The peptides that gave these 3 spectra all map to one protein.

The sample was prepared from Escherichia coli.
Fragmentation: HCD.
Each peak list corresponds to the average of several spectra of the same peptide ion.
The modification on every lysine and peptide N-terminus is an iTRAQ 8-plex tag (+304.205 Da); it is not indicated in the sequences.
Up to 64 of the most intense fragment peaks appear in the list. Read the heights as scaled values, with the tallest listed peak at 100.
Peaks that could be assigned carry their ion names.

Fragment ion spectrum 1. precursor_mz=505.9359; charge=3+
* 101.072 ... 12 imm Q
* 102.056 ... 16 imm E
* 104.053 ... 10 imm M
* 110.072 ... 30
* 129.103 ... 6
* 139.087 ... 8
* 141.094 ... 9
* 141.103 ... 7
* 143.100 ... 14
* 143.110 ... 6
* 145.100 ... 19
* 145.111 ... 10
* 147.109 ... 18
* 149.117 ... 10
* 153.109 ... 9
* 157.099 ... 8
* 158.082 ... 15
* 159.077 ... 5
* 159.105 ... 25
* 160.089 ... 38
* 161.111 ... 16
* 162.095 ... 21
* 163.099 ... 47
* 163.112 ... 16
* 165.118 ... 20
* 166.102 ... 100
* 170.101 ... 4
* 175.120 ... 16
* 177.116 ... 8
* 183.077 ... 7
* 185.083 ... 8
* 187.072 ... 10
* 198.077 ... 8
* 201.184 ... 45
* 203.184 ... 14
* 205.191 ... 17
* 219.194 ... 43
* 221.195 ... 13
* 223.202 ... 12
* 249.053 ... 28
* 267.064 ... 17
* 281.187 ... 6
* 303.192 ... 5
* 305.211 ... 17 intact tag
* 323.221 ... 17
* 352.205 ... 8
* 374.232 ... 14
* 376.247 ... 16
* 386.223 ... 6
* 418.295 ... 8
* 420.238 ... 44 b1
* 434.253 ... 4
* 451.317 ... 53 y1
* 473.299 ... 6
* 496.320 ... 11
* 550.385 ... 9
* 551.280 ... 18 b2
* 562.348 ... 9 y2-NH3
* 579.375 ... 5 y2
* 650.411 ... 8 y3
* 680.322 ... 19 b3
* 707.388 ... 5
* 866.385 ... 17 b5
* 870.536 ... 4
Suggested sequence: DMEADAQK (prob. 0.99)

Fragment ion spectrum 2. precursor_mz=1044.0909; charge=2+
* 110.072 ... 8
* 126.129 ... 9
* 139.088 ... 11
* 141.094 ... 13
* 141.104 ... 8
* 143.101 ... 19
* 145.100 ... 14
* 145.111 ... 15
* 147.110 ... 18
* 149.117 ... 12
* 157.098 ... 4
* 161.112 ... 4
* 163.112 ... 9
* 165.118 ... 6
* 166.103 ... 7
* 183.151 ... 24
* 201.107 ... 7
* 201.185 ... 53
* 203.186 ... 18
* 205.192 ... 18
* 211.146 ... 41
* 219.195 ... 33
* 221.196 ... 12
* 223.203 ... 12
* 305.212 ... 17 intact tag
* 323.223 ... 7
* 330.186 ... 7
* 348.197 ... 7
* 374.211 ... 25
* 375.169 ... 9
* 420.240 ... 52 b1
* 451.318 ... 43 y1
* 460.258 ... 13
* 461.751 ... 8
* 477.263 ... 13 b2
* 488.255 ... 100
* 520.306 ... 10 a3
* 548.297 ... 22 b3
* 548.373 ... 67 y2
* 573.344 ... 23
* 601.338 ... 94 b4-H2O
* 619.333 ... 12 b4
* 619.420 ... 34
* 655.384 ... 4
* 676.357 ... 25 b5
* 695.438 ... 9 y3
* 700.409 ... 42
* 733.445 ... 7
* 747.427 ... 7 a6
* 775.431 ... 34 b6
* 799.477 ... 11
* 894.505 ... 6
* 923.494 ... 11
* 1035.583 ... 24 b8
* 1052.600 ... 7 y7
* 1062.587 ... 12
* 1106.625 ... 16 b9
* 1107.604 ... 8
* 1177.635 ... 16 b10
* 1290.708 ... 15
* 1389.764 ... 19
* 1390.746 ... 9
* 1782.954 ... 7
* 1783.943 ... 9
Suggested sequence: DGAAGVFLAANTFPK (prob. 0.99)

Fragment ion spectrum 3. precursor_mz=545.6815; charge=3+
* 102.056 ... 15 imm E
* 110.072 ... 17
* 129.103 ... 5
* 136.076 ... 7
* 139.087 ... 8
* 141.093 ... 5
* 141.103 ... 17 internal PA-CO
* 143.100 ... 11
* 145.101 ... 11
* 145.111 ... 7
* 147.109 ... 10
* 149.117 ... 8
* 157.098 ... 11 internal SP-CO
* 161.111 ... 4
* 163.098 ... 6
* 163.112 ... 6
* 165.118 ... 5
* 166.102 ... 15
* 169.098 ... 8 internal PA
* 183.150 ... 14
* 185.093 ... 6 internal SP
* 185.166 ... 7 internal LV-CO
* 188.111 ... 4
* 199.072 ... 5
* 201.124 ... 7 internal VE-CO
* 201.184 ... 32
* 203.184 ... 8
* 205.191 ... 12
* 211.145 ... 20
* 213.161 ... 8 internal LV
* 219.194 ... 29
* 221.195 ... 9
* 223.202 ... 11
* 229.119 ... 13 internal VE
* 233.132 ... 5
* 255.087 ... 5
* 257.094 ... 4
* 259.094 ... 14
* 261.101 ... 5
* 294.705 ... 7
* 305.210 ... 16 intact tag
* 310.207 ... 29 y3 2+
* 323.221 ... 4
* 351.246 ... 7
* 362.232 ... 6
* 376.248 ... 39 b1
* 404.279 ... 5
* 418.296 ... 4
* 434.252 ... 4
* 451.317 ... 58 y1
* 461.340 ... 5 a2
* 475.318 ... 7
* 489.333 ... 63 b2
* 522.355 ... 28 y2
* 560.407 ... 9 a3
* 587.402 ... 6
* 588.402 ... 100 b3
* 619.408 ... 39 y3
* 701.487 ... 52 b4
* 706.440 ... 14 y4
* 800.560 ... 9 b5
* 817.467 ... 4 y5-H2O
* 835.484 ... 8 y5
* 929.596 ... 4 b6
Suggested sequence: ALVIVESPAK (prob. 0.99)

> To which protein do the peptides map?
DNA topoisomerase 1 (topA, P06612).

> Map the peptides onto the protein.
ALVIVESPAK (4-13), DMEADAQK (382-389), DGAAGVFLAANTFPK (774-788).

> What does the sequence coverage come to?
Coverage 4% (33/865 residues).